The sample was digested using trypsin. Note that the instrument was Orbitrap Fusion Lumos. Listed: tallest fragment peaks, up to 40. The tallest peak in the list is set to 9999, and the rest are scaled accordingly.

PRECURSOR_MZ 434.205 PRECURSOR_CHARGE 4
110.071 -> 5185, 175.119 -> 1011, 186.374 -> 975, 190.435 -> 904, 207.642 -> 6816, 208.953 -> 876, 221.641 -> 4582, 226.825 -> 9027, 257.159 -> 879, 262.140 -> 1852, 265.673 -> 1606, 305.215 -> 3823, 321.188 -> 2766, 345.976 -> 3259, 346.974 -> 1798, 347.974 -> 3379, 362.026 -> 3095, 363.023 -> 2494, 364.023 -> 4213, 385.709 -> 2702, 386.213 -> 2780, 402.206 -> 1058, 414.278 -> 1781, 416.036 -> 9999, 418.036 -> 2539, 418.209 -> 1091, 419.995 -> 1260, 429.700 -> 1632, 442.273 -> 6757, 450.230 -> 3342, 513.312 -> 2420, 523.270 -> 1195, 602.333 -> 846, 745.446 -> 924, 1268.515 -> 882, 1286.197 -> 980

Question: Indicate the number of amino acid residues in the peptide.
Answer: 11 residues long.

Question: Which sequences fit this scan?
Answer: {"(tmtpro)-HAQEEM(ox)THM(ox)QR": 0.99}

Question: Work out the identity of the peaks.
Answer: 110.071 H immonium | 175.119 y1 | 221.641 b1++ | 257.159 b2++ | 305.215 intact tag | 321.188 b3++ | 385.709 b4++ | 386.213 y3-CH4SO | 414.278 a1 | 418.209 parent-CH4SO++++ | 429.700 parent-H2O++++ | 442.273 b1 | 450.230 b5++ | 513.312 b2 | 523.270 y4-CH4SO

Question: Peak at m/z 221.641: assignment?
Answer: The peak at m/z 221.641 is the ion b1++, which here means the first residue (H), charge 2+.

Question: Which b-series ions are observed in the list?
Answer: b1, b2, b3, b4 and b5.